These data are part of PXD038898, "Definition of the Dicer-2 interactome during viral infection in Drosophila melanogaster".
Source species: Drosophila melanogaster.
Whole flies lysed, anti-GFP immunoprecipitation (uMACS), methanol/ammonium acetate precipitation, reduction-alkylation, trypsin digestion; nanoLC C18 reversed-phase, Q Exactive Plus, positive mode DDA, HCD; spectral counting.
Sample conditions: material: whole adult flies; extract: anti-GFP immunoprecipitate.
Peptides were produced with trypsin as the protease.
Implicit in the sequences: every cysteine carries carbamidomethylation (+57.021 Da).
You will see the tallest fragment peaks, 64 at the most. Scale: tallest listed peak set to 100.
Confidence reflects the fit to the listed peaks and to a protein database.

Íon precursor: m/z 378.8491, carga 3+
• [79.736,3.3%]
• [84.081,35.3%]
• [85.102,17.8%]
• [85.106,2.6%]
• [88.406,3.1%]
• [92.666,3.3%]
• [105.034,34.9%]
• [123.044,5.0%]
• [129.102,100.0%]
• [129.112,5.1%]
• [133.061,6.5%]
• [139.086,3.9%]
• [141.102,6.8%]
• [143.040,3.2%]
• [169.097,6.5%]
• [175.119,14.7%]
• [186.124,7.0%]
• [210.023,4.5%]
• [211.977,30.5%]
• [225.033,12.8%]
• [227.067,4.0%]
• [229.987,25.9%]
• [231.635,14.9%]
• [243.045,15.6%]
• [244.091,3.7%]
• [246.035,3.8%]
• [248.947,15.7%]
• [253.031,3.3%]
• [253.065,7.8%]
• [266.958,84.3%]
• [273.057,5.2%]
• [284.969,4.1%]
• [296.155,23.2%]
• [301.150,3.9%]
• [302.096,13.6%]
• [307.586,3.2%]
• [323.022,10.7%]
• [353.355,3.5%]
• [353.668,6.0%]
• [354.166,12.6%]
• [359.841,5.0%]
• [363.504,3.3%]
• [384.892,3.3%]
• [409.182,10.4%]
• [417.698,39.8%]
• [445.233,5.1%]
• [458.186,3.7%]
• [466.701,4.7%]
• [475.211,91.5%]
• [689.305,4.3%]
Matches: {"GKDQDEMRR": "99%"}
Modifications: none
Chemical formula: C43H75N17O17S
Calculated mass: 1133.5248 Da
Error: +0.6 ppm
Share of listed intensity explained: 37%
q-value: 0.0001
Species: Drosophila melanogaster
Neutral mass: 1133.525 Da
Assigned peaks: y(1) = 175.119, y(3)^2 = 231.635, y(4)^2 = 296.155, y(5)^2 = 353.668, y(6)^2 = 417.698, y(7)^2 = 475.211, y(8)^3 = 359.841, b(2) = 186.124, b(3) = 301.150, y(3)-17 = 445.233, y(5)-17 = 689.305, y(6)-17^2 = 409.182, y(7)-17^2 = 466.701, b(2)-17 = 169.097, immonium K-17 = 84.081, immonium R = 129.112